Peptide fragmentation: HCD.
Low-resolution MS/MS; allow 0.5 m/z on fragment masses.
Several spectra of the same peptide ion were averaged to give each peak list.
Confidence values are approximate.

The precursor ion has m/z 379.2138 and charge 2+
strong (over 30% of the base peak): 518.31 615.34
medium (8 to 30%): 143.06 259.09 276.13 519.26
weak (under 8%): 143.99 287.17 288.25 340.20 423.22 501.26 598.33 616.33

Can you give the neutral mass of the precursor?
Take the m/z, subtract 1.00728, multiply what remains by 2, and you get 756.413 Da.

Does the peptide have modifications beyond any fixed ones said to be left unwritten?
No, there is none to report.

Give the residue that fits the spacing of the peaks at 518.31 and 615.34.
Difference 97.03, in line with proline (P) (residue mass 97.05).

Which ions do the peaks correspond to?
276.13 y2 +TR, 518.31 y4 +EI, 615.34 y5 +P, 143.06 b2 +AA, 259.09 y2-NH3, 501.26 y4-NH3, 598.33 y5-NH3, 519.26 y4 iso1, 616.33 y5 iso1

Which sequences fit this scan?
AAPEITR
Chance of being right: 95%

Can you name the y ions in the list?
y2, y4 and y5.

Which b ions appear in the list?
b2.